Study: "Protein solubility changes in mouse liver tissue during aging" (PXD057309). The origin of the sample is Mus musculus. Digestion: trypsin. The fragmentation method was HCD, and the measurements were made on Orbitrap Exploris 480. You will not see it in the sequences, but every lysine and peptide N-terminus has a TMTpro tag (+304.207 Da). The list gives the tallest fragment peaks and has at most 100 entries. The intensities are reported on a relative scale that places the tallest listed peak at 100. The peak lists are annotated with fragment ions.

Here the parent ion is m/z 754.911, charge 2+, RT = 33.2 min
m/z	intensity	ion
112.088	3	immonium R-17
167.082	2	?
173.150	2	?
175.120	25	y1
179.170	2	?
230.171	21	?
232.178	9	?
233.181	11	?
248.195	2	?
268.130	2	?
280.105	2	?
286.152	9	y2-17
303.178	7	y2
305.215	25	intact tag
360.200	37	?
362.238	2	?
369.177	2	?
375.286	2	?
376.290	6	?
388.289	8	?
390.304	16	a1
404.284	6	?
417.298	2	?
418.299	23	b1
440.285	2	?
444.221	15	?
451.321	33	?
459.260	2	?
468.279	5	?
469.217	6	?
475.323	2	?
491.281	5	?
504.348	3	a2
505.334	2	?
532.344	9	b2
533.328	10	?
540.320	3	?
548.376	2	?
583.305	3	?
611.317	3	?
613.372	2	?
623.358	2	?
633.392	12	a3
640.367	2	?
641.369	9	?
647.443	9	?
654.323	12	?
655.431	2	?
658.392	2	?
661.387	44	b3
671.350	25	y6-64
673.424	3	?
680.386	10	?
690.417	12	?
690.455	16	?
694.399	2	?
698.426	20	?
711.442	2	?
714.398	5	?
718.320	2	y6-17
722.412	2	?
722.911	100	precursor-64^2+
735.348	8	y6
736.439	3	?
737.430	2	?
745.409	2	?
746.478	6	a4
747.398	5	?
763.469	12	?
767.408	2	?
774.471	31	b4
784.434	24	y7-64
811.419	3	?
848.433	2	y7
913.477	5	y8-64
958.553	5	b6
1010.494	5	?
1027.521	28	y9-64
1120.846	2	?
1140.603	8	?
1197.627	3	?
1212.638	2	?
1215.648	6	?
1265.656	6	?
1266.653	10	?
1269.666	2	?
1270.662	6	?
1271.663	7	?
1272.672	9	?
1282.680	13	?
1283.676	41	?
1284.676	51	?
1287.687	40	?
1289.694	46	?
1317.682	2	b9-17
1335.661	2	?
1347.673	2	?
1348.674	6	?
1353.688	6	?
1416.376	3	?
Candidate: INELPSTM(ox)QR - almost certain, 99%
Calculated mass: 1507.7989 Da; Matched intensity: 40%; Bonds covered: 7 of 9; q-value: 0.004; Source protein: Protein numb homolog (Numb, Q9QZS3); Protein positions: 298-307